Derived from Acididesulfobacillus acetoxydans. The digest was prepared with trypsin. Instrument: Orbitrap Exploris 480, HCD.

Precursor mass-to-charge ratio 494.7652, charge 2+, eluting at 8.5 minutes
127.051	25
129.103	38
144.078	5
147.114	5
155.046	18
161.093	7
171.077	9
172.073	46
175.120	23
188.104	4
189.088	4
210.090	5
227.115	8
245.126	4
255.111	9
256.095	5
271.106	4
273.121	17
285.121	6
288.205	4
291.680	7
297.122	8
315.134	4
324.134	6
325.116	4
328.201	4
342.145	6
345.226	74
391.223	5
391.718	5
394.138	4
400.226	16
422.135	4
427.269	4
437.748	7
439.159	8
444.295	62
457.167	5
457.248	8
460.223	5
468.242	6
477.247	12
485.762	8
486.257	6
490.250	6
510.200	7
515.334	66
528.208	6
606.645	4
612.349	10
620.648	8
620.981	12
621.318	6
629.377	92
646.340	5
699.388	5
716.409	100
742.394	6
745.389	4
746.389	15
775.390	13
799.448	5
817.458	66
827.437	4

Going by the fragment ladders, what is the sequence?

Precursor record: m/z 494.7652 | charge 2+ | neutral mass 987.516 Da.

y ladder from the C-terminus, baseline water + proton = 19.018:
y1 175.120: +156.102 = R
y2 288.205: +113.085 = L/I
y3 345.226: +57.021 = G
y4 444.295: +99.069 = V
y5 515.334: +71.039 = A
y6 629.377: +114.043 = N
y7 716.409: +87.032 = S
y8 817.458: +101.049 = T
MH+ minus the last y ion: 171.07 = possibly G + N (order not shown)

b-ion series, N-terminus onward, starting at 1.007 (a proton):
b2 172.073: +171.066 = possibly G + N (order not shown)
b3 273.121: +101.048 = T

That gives (171.066 Da)TSNAVGLR; these steps do not settle the rest. I and L are not distinguished.

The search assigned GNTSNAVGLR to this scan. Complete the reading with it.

GN accounts for the 171.066 gap (calc. 171.064).
The peptide's calculated mass is 987.510 Da.

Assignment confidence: confident
Fragment matches: 144.078 [a2+], 155.046 [b2-NH3+], 161.093 [internal-TS-CO], 171.077 [internal-TS-H2O], 172.073 [b2+], 175.120 [y1+], 189.088 [internal-TS], 245.126 [a3+], 255.111 [b3-H2O+], 256.095 [b3-NH3+], 273.121 [b3+], 288.205 [y2+], 328.201 [y3-NH3+], 342.145 [b4-H2O+], 345.226 [y3+], 400.226 [y8-H2O++], 427.269 [y4-NH3+], 444.295 [y4+], 457.167 [b5-NH3+], 457.248 [y9-H2O++], 485.762 [parent-H2O++], 515.334 [y5+], 528.208 [b6-NH3+], 612.349 [y6-NH3+], 629.377 [y6+], 699.388 [y7-NH3+], 716.409 [y7+], 799.448 [y8-H2O+], 817.458 [y8+]